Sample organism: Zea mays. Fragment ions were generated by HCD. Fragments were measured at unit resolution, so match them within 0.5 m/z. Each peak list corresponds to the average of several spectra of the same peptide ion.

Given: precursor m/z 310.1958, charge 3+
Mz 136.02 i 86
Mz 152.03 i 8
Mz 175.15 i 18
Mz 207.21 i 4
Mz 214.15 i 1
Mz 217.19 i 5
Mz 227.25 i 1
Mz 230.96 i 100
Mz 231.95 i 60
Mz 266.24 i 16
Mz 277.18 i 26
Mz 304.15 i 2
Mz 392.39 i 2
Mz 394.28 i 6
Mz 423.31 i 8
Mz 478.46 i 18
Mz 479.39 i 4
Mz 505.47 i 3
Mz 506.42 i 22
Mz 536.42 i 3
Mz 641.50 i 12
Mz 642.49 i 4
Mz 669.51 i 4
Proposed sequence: RHVIYIK
ID confidence: highly likely
PTMs: none | Formula: C44H73N13O9 | Calculated mass: 927.5654 Da | Share of listed intensity explained: 43% | Bonds covered: 3 of 6
Peak assignments: imm(Y) = 136.02 | a(2) = 266.24 | b(2)-NH3 = 277.18 | y(3) = 423.31 | b(4) = 506.42 | y(4) = 536.42 | a(5) = 641.50 | b(5) = 669.51